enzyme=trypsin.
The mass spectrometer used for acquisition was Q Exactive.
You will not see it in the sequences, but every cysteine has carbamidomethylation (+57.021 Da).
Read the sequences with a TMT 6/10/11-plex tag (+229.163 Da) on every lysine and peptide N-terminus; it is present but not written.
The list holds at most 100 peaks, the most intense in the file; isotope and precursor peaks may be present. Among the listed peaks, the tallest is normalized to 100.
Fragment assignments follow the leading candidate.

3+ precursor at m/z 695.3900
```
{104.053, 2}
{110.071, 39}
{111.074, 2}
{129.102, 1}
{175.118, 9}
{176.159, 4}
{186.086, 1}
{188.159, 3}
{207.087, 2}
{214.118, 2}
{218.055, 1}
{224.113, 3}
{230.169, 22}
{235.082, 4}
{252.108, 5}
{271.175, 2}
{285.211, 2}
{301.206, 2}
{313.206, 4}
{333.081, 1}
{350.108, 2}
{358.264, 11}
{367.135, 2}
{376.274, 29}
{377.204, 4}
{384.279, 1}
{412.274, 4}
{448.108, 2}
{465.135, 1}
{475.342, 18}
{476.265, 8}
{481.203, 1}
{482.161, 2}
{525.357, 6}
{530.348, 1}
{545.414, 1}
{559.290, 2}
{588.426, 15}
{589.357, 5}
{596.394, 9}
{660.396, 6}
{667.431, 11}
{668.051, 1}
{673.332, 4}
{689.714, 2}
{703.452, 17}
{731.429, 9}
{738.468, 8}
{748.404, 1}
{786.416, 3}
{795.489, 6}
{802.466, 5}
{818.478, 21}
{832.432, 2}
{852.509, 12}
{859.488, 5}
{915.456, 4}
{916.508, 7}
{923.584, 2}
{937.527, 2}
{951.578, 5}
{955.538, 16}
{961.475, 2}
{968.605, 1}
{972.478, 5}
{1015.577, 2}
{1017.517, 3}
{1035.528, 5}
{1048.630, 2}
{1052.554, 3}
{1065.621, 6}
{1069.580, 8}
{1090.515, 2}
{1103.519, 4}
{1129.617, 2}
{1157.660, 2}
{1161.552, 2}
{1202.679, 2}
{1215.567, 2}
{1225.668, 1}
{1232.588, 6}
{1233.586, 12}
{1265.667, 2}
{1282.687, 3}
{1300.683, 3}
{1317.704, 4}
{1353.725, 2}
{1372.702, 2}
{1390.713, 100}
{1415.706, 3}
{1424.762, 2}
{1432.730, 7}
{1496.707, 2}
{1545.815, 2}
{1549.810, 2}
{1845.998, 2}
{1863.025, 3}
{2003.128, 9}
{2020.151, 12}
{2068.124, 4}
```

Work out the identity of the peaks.
- immonium M, 104.053
- immonium H, 110.071
- immonium H+i, 111.074
- int(AGG), 186.086
- int(AAA), 214.118
- tag ion, 230.169
- y1-18, 358.264
- int(NHD), 367.135
- y1, 376.274
- b1, 377.204
- b2-64, 412.274
- y2, 475.342
- int(HDDL), 481.203
- int(NHDD), 482.161
- b3-64, 525.357
- y3, 588.426
- b3, 589.357
- b4-64, 596.394
- b4, 660.396
- b5-64, 667.431
- precursor-17^3, 689.714
- y4, 703.452
- b5, 731.429
- b6-64, 738.468
- y13^2, 748.404
- b7-64, 795.489
- b6, 802.466
- y5, 818.478
- b8-64, 852.509
- b7, 859.488
- b8, 916.508
- y6-18, 937.527
- b9-64, 951.578
- y6, 955.538
- b9, 1015.577
- y7-17, 1052.554
- b10-64, 1065.621
- y7, 1069.580
- b10, 1129.617
- b11-64, 1202.679
- y9, 1225.668
- y10-17, 1265.667
- y10, 1282.687
- b12-64, 1317.704
- y11, 1353.725
- y12, 1424.762
- b13-64, 1432.730
- b14-64, 1545.815

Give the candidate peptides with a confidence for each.
1. M(ox)VLAAAGGVNHDDLVK (99%)

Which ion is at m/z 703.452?
The signal at m/z 703.452 corresponds to y4, namely the last 4 residues (DLVK), charge 1+.

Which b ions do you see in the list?
b1, b3, b4, b5, b6, b7, b8, b9 and b10.

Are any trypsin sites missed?
Zero.